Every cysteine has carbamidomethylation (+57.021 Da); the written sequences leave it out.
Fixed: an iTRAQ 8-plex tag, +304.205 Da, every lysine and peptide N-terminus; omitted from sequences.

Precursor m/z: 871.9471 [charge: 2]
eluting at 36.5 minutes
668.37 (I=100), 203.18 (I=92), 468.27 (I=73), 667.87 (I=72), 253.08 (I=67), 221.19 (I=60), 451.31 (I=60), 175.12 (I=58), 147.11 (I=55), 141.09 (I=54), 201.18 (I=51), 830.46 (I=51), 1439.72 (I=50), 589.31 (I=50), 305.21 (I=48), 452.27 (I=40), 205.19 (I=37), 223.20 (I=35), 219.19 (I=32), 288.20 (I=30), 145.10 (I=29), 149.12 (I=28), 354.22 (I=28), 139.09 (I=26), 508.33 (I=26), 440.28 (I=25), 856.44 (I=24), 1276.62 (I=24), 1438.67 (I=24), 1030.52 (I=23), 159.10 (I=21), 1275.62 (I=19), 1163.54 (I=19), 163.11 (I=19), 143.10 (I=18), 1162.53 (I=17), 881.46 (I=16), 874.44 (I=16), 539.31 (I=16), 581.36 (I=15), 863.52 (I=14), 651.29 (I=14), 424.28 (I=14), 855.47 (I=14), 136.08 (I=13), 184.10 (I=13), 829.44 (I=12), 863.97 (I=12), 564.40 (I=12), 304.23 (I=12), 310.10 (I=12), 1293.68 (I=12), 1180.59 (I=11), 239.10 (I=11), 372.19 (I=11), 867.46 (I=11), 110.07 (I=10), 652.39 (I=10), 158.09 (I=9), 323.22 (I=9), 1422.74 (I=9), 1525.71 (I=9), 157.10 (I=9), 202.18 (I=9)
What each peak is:
175.12: y1 +R
589.31: y6
874.44: y9 +AVN(+0.98)
1162.53: y11 +CQ
1275.62: y12 +I
468.27: b1 +Y
581.36: b2 +I
158.09: y1-NH3
856.44: y9-H2O
440.28: a1
136.08: Y immonium
1163.54: y11 13C
1276.62: y12 13C
Interpretation: YICQAVN(+0.98)NAGTAR (about even, 60%)
Observed mass: 1741.880 Da

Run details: Origin (species): Penaeus vannamei. Conditions of this sample: material: hepatopancreas; treatment: white spot syndrome virus infection; time: 12 h post infection. Proteins were proteolysed with trypsin. The mass spectrometer was Q Exactive HF.